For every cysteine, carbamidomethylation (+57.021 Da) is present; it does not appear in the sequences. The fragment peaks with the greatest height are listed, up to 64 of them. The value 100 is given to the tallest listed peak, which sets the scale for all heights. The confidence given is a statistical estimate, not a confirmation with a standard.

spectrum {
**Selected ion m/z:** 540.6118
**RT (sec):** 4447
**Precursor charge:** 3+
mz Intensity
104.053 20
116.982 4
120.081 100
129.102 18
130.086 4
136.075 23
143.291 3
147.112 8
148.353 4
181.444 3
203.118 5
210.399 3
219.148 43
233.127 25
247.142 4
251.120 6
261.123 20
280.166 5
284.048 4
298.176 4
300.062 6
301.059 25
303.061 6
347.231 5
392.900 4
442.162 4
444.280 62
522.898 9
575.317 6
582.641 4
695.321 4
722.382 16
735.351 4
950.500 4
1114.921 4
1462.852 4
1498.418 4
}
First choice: FVPYYDLFMPSLK
Assignment confidence: 0.70
Close rivals: FVPYYDIFMPSLK (confidence 0.30)
Measured neutral mass: 1618.814 Da
Ions assigned for the leading candidate:
m/z 104.053: M immonium
m/z 120.081: F immonium
m/z 129.102: y1-H2O+
m/z 130.086: y1-NH3+
m/z 136.075: Y immonium
m/z 147.112: y1+
m/z 219.148: a2+
m/z 233.127: int(PY-CO)
m/z 247.142: b2+
m/z 261.123: int(PY)
m/z 280.166: int(PSL-H2O)
m/z 298.176: int(PSL)
m/z 347.231: y3+
m/z 444.280: y4+
m/z 575.317: y5+
m/z 722.382: y6+
m/z 950.500: y8+

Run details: The biological source of the sample is Homo sapiens. Experimental condition: material: ejaculated spermatozoa. The enzyme used for digestion was trypsin. The data were collected using HCD fragmentation.